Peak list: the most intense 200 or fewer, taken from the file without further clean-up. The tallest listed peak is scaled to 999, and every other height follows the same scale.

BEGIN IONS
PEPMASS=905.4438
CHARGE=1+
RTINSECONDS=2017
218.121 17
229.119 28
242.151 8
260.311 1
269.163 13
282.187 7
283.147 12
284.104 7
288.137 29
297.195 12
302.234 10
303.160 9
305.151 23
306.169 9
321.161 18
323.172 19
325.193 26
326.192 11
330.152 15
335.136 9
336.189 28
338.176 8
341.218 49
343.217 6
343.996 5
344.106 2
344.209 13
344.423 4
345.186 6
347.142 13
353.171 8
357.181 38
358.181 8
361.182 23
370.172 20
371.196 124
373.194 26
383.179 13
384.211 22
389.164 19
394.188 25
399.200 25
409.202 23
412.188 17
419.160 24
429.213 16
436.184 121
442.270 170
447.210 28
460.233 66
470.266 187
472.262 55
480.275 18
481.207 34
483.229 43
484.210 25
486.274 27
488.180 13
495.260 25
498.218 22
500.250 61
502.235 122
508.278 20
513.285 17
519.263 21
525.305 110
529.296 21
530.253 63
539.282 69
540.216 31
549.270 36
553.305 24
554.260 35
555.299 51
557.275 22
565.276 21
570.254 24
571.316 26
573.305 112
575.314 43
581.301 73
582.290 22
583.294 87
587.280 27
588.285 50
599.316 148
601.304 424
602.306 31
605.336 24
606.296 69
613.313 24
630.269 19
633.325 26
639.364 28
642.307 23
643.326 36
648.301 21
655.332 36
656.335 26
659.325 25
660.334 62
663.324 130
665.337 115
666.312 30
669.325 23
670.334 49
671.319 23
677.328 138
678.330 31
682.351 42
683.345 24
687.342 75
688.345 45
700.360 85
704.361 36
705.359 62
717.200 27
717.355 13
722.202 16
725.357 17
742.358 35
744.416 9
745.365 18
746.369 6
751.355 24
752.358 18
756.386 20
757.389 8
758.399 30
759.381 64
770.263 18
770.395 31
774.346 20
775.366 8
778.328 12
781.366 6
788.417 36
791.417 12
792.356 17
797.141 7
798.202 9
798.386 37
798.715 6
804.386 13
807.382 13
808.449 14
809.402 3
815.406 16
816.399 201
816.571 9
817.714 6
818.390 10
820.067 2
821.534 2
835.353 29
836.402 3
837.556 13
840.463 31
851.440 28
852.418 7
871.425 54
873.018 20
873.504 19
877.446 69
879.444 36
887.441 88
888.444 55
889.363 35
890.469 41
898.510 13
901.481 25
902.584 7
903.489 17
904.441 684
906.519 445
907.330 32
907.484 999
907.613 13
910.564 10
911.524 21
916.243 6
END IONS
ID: VEAGLMSQA
Match confidence: very strong
PTMs: none
Chemical formula: C37H64N10O14S
Monoisotopic mass: 904.4324 Da
Explained intensity: 26%
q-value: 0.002
Protein: Midnolin (MIDN, Q504T8)
Species: Homo sapiens
Observed mass: 904.437 Da
Stretches of unproven order: V1-E2
Marked peaks:
601.304: b6
816.399: b8
470.266: b5
442.270: a5
677.328: y7
371.196: internal-EAGL
436.184: y4
573.305: a6
887.441: prec-H2O
583.294: b6-H2O
606.296: y6
888.444: prec-H2O 13C
588.285: y6-H2O
670.334: b7-H2O
357.181: b4
798.386: b8-H2O
549.270: y5
678.330: y7 13C
602.306: b6 13C
229.119: b2
373.194: internal-AGLM
659.325: y7-H2O
419.160: y4-NH3
305.151: y3
218.121: y2
347.142: internal-MSQ
242.151: internal-AGL
358.181: b4 13C

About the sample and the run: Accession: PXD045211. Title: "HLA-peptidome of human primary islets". The sample was sourced from Homo sapiens. Sample details: material: pancreatic islets; clinical group: non-diabetic donor; treatment: none (untreated); extract: HLA class I-bound peptides (W6/32 immunoprecipitation). Protease treatment was omitted before the peptides were measured. Instrument of acquisition: timsTOF SCP.